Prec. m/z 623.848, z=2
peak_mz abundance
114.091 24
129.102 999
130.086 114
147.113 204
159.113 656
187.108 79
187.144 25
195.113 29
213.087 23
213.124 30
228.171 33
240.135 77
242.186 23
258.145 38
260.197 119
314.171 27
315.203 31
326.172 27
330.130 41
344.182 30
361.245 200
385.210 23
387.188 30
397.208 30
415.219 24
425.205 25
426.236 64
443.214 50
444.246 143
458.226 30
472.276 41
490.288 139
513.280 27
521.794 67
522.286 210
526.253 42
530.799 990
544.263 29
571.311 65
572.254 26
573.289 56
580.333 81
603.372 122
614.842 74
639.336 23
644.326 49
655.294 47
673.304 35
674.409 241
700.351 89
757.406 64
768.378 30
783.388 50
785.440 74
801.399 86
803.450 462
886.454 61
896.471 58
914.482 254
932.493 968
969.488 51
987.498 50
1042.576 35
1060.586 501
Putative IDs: {"SVKEEALETLK": 0.99}
Molecular formula: C54H95N13O20
Calculated monoisotopic mass: 1245.6816 Da
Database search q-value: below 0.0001
Order not fixed by the main ion series: none
Labelled peaks: {"129.102": "y1-H2O", "130.086": "y1-NH3", "147.113": "y1", "159.113": "a2", "187.108": "b2", "228.171": "internal-VK", "240.135": "internal-KE-H2O", "242.186": "y2-H2O", "258.145": "internal-KE", "260.197": "y2", "314.171": "internal-EAL", "315.203": "b3", "326.172": "internal-LET-H2O", "330.130": "internal-EEA", "344.182": "internal-LET", "361.245": "y3", "387.188": "internal-KEE", "415.219": "internal-ALET", "426.236": "b4-H2O", "443.214": "internal-EEAL", "444.246": "b4", "458.226": "internal-KEEA", "472.276": "y4-H2O", "490.288": "y4", "521.794": "y9-H2O^2+", "522.286": "y9-NH3^2+", "530.799": "y9^2+", "573.289": "b5", "580.333": "y10^2+", "603.372": "y5", "614.842": "p-H2O^2+", "644.326": "b6", "674.409": "y6", "757.406": "b7", "785.440": "y7-H2O", "803.450": "y7", "886.454": "b8", "914.482": "y8-H2O", "932.493": "y8", "969.488": "b9-H2O", "987.498": "b9", "1042.576": "y9-H2O", "1060.586": "y9"}

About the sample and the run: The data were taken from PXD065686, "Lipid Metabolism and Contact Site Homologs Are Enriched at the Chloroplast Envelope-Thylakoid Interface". Sample: Lathyrus oleraceus. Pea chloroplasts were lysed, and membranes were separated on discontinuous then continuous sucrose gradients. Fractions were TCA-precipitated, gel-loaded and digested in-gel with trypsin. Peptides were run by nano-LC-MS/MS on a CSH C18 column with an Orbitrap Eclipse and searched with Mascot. The sample: material: chloroplast membrane fraction; extract: sucrose gradient membrane fraction, in-gel tryptic digest. The digest was prepared with trypsin. MS instrument: Orbitrap Eclipse.